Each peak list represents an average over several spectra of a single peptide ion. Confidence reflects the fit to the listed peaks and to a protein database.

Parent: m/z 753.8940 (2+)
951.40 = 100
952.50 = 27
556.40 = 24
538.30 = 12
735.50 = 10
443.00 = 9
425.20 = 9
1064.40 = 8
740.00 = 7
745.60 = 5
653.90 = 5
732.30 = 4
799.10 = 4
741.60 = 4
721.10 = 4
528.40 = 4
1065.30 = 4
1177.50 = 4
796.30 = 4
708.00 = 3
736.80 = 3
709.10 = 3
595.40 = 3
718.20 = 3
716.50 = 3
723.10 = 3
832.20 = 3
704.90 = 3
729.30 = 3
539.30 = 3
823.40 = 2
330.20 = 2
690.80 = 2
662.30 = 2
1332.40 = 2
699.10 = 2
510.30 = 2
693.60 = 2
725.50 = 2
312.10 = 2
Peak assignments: 312.10 (b3-H2O); 330.20 (b3); 425.20 (b4-H2O); 443.00 (b4); 528.40 (a5); 538.30 (b5-H2O); 539.30 (b5-H2O M+1); 556.40 (b5); 595.40 (y4); 653.90 (y10++); 951.40 (y7); 952.50 (y7 M+1); 1064.40 (y8); 1065.30 (y8 M+1); 1177.50 (y9); 1332.40 (b11)
Best match: SLELLPVC[Carbamidomethyl]C[Carbamidomethyl]FLR
Estimated confidence: 99%
Other candidates: none found
Theoretical neutral mass: 1505.7734 Da | Intensity explained: 72% | Cleavages seen: 6 of 11 | Stretches of unproven order: S1-L2, P6-C8, C9-L11

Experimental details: Organism: Schizosaccharomyces pombe. Frag. method: CID. Fragments were measured at unit resolution, so match them within 0.5 m/z.